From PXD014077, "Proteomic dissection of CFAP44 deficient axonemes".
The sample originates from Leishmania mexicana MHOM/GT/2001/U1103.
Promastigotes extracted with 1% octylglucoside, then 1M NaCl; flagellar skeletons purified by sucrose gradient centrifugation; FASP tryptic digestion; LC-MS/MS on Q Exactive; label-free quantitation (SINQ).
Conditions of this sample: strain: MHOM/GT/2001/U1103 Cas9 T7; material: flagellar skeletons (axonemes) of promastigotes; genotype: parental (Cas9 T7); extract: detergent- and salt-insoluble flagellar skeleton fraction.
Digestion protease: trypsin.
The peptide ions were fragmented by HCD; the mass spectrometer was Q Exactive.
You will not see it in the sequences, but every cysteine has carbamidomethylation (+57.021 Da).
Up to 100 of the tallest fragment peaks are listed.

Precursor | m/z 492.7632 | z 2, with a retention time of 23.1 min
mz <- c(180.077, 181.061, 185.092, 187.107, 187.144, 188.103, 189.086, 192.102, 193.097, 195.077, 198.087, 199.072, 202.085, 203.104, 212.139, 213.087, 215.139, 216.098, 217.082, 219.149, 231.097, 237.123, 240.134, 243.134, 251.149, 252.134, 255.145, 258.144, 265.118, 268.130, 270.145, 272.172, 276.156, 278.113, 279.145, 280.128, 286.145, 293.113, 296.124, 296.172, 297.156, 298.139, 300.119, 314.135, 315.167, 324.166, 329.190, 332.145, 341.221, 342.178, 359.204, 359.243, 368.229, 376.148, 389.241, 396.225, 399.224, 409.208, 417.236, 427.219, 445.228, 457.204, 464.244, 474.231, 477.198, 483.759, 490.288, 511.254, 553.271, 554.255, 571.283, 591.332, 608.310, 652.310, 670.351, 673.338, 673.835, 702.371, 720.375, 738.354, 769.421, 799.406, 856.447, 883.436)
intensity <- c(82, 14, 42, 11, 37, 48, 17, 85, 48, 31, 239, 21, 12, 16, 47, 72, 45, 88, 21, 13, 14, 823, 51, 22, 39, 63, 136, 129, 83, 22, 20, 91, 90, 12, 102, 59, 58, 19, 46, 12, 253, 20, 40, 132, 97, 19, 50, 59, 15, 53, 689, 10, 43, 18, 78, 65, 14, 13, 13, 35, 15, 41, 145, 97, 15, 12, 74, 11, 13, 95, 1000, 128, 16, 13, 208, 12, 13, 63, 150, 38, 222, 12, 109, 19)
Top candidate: QSVVPDSPR
Probability: 0.90
Mods: none
Formula: C41H69N13O15
Mass error: +8.4 ppm
Share of listed intensity explained: 54%
Protein: EF-hand domain-containing protein (LMXM_24_1560, E9AX01)
Protein positions: 476-484
Taxon: Leishmania mexicana
Observed mass: 983.512 Da
Ion assignments:
y(2) +PR: 272.172
y(3) +S: 359.204
y(4) +D: 474.231
y(5) +P: 571.283
y(5)²⁺: 286.145
y(6) +V: 670.351
y(7) +V: 769.421
y(8) +S: 856.447
b(2) +QS: 216.098
b(3) +V: 315.167
y(2)-NH3: 255.145
y(3)-NH3: 342.178
y(4)-NH3: 457.204
y(5)-H2O: 553.271
y(5)-NH3: 554.255
b(2)-H2O: 198.087
b(2)-NH3: 199.072
b(3)-H2O: 297.156
b(3)-NH3: 298.139
b(4)-H2O: 396.225
b(6)-H2O: 608.310
a(2): 188.103
precursor-H2O²⁺: 483.759
int(SP): 185.092
int(SV): 187.107
int(PD): 213.087
int(PDS): 300.119
Likely co-fragmented peptide: TYETTLEK [z=2] - b(2) 265.118, y(2) 276.156, y(3) 389.241, y(4) 490.288, y(5) 591.332, y(6) 720.375, y(7) 883.436